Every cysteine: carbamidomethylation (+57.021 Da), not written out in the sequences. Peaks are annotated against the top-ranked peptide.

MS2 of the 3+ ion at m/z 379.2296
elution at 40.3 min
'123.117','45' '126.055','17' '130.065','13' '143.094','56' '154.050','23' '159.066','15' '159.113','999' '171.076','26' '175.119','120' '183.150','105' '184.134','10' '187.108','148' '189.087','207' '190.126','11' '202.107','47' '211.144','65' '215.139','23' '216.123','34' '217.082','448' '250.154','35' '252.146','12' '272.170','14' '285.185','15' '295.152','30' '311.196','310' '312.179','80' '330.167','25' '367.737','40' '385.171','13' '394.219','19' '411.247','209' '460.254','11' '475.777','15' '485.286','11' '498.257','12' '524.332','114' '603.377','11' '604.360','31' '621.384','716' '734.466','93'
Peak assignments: y1 +R (175.12), y2 +H (312.18), y4 +VL (524.33), y5 +P (621.38), y5^2+ (311.20), y2-NH3 (295.15), y5-NH3 (604.36)
Leading candidate: ARLSSPVLHR
ID confidence: 0.70

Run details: The sample analysed here came from Homo sapiens. The study identifies proteins that interact with GPX4. A375 and 293T cells were infected with lentivirus encoding Flag-GPX4 or empty vector, and Flag-tagged complexes were enriched with anti-Flag magnetic beads and analysed by LC-MS/MS, with the empty vector as pull-down control in each cell line. Experimental condition: strain: A375; material: cell lysate; genotype: empty vector; extract: anti-Flag immunoprecipitation. The digesting enzyme was trypsin. The measurements used LTQ Orbitrap as the mass spectrometer and HCD for fragmentation.